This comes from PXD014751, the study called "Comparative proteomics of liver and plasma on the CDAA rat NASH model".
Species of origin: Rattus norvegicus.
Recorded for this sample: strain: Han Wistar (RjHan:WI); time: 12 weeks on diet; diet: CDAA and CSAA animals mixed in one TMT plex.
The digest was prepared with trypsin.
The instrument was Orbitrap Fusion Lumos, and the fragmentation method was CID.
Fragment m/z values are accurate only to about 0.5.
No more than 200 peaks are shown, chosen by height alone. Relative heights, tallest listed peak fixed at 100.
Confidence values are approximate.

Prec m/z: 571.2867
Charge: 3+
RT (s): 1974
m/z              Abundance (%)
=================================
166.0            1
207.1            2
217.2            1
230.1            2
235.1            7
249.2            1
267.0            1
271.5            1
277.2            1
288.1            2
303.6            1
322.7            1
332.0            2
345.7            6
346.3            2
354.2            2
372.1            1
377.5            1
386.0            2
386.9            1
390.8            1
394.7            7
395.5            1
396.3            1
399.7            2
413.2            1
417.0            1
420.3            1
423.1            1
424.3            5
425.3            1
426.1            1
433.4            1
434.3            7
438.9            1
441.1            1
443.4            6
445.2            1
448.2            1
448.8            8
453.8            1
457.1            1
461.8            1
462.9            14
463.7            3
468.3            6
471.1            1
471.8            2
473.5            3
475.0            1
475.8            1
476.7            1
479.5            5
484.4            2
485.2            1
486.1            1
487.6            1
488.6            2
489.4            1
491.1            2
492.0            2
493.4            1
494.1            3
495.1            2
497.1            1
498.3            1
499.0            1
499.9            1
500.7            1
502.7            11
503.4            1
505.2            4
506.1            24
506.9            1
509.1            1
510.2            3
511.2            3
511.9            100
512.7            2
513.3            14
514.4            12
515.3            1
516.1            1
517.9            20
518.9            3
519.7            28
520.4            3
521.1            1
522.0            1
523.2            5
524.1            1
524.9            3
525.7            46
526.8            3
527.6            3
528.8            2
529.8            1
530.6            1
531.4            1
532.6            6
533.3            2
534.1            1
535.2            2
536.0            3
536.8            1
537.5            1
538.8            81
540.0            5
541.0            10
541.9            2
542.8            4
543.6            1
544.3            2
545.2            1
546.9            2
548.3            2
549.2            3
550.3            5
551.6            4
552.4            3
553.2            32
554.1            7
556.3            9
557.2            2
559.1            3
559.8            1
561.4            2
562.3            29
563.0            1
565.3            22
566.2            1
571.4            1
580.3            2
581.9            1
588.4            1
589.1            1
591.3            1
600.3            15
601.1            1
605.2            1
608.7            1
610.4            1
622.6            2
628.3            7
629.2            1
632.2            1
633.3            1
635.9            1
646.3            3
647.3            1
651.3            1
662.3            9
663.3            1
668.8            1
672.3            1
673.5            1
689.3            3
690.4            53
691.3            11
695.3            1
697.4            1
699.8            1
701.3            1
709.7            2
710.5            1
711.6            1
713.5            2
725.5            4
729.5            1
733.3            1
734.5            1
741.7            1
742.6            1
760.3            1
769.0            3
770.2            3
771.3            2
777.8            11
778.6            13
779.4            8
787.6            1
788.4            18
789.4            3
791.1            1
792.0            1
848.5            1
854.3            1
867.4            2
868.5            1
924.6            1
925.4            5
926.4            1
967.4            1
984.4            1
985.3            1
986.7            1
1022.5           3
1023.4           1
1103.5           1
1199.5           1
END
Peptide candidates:
#1 [+229.1629]-GHEHPHC[+57.0215]DK[+229.1629]H - confident
Mods: a TMT 6/10/11-plex tag on the N-terminus, carbamidomethylation on C7 and a TMT 6/10/11-plex tag on K9
Molecular formula: C67[13C]8H112N22[15N]2O20S
Monoisotopic mass: 1710.8415 Da
Error: -1.9 ppm
Share of listed intensity explained: 40%
Bonds covered: 8 of 9
Observed mass: 1710.838 Da
Specificity: one end was not made by the enzyme
Stretches of unproven order: G1-H2
Fragment ions:
- b2, 424.3
- b2 iso1, 425.3
- b6++, 462.9
- y6-H2O++, 502.7
- y6++, 511.9
- y2, 513.3
- b9+++, 519.7
- b7++, 542.8
- b3, 553.2
- b3 iso1, 554.1
- parent-H2O+++, 565.3
- y7++, 580.3
- b8++, 600.3
- y3, 628.3
- y3 iso1, 629.2
- a4, 662.3
- b4, 690.4
- b4 iso1, 691.3
- y4, 788.4
- y4 iso1, 789.4
- y5, 925.4
- y5 iso1, 926.4
- y6, 1022.5
- y6 iso1, 1023.4